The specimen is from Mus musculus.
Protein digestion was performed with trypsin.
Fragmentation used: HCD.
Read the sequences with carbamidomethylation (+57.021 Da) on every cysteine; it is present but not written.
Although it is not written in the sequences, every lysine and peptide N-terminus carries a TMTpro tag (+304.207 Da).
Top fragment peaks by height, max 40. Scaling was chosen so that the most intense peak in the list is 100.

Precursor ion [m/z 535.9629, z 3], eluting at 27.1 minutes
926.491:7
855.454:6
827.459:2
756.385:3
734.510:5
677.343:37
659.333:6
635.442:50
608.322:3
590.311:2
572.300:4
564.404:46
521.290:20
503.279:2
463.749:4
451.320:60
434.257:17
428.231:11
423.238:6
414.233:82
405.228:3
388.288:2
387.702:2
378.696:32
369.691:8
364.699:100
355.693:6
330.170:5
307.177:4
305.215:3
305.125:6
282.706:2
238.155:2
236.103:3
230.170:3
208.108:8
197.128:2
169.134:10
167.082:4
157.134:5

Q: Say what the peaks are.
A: internal-PV-CO 169.134, internal-PV 197.128, y2(2+) 282.706, whole tag 305.215, b1 434.257, y1 451.320, b2-H2O 503.279, b2 521.290, y2 564.404, b3-H2O 590.311, b3 608.322, y3 635.442, b4-H3PO4 677.343, y4 734.510

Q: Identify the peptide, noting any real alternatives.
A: ESSS(ph)PVALK
Est. probability: 95%
Next best: none

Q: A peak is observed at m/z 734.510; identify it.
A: The identity of the m/z 734.510 peak is y4: the last 4 residues (VALK), charge 1+.

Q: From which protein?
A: Pleckstrin homology domain-containing family G member 3 (Plekhg3, Q4VAC9), residues 1288 to 1296.